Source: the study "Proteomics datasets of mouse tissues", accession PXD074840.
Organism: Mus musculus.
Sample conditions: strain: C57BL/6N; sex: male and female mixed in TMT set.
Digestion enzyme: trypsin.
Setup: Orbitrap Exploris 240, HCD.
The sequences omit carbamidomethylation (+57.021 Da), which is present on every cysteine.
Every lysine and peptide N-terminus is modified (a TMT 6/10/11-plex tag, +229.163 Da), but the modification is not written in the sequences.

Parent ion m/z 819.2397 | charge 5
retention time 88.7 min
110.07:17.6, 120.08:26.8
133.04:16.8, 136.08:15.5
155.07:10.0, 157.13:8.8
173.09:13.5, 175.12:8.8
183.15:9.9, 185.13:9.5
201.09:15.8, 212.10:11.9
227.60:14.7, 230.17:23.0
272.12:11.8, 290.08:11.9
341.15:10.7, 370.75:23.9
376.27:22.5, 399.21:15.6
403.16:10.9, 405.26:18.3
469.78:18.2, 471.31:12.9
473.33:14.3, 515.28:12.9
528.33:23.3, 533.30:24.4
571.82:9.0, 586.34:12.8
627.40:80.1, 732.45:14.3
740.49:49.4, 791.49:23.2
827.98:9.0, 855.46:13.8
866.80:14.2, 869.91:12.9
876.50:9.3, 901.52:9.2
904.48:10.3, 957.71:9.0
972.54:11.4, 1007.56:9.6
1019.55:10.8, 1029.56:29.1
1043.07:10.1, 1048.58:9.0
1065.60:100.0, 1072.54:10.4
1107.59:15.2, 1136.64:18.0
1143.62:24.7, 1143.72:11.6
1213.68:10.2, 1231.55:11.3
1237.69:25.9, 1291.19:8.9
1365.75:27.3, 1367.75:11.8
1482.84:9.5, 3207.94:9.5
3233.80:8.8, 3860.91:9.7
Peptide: VAAGVLCELAQDKEAAEAIEAEGATAPLTELLHSR (confidence 0.99)
Mods: only the fixed ones
Error: +0.2 ppm
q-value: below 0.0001
Protein's organism: Mus musculus
Observed mass: 4091.162 Da
Order not fixed by the main ion series: V1-A3, C7-E8, L9-A10, Q11-A15, I19-E22, G23-A24, P27-L28, T29-L32, H33-S34
Matched peaks: [(175.12, "y1"), (399.21, "y3"), (855.46, "y7"), (1065.60, "y9"), (533.30, "y9^2"), (1136.64, "y10"), (1237.69, "y11"), (1365.75, "y13"), (904.48, "y17^2"), (471.31, "b3"), (528.33, "b4"), (627.40, "b5"), (740.49, "b6"), (1029.56, "b8"), (1213.68, "b10"), (1007.56, "b15^2"), (1043.07, "b16^2"), (1107.59, "b17^2"), (1048.58, "y9-17"), (1291.19, "b21-17^2"), (157.13, "internal-LA-28"), (173.09, "internal-AT"), (185.13, "internal-LA"), (201.09, "internal-EA"), (272.12, "internal-EAA"), (290.08, "internal-CE"), (403.16, "internal-LCE"), (110.07, "imm. H"), (133.04, "imm. C(cam)"), (230.17, "cleaved tag")]